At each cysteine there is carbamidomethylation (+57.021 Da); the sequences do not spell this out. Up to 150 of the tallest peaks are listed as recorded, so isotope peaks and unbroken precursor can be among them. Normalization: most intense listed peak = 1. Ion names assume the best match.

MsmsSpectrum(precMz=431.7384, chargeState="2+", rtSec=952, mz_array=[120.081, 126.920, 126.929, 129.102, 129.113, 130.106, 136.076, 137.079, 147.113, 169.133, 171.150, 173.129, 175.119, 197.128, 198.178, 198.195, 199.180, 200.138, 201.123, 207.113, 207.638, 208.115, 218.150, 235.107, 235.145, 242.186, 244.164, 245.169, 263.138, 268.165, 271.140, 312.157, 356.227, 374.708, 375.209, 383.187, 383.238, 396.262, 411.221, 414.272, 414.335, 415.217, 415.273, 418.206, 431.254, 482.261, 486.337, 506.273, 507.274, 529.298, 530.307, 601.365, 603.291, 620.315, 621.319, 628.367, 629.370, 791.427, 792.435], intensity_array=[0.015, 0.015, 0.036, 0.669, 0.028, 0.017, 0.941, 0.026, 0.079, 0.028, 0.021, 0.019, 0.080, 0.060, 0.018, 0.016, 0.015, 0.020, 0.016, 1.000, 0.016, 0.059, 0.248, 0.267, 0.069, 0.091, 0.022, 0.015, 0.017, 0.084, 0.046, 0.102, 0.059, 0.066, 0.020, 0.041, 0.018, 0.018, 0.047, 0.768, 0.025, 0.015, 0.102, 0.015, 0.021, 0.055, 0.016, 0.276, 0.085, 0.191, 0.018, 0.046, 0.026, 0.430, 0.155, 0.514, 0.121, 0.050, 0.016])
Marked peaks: {"147.113": "y1 +K", "218.150": "y2 +A", "414.272": "y4 +PV", "207.638": "y4 2+", "529.298": "y5 +D", "628.367": "y6 +V", "791.427": "y7 +Y", "235.107": "b2 +AY", "129.102": "y1-H2O", "200.138": "y2-H2O", "201.123": "y2-NH3", "396.262": "y4-H2O", "207.113": "a2", "169.133": "internal PV-CO", "197.128": "internal PV", "235.145": "internal YV-CO", "263.138": "internal YV", "268.165": "internal PVA", "312.157": "internal VDP", "411.221": "internal VDPV", "136.076": "imm Y", "130.106": "y1-H2O 13C", "137.079": "imm Y 13C", "208.115": "a2 13C", "415.273": "y4 13C", "629.370": "y6 13C", "792.435": "y7 13C"}
Call: AYVDPVAK
Certainty: 99%
Modifications: none | Formula: C40H63N9O12 | Error: +3.0 ppm | Matched intensity: 75% | Bond coverage: 6 of 7 | Neutral mass: 861.462 Da | Residues the ladder does not order: P5-V6

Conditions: Digestion protease: trypsin. Frag. method: HCD.